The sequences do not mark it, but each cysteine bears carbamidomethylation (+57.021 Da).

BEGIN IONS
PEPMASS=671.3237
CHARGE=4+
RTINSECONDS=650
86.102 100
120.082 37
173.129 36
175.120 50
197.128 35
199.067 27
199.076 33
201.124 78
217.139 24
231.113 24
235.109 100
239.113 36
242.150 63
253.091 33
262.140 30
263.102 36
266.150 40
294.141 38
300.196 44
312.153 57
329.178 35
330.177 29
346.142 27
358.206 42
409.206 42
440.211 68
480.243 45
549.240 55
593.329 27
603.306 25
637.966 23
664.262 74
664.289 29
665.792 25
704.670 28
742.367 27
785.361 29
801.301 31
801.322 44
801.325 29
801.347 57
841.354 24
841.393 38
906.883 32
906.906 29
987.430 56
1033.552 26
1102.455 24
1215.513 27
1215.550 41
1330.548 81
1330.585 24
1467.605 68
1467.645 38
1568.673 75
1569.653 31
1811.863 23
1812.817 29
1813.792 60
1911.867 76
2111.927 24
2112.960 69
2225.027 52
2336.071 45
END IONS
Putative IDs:
1) ESLQLTVVMITHDLDSVHDCVDR	fairly high
PTMs: only the fixed ones | Elemental formula: C112H184N32O40S2 | Share of listed intensity explained: 36% | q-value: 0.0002 | Measured neutral mass: 2681.266 Da
Peak annotations:
* 175.120 = y1
* 312.153 = b3-H2O
* 440.211 = b4-H2O
* 549.240 = y4
* 637.966 = y16 3+
* 664.262 = y5
* 665.792 = y11 2+
* 704.670 = y18 3+
* 742.367 = y19 3+
* 801.325 = y6
* 841.393 = y14 2+
* 906.906 = y15 2+
* 987.430 = y8
* 1102.455 = y9
* 1215.550 = y10
* 1330.585 = y11
* 1467.645 = y12
* 1568.673 = y13
* 1812.817 = y15
* 1911.867 = y16
* 2225.027 = y19
* 2336.071 = y20-NH3

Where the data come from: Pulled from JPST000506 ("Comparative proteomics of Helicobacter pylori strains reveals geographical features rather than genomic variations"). Experimental condition: organism: Helicobacter pylori. Protease used: trypsin.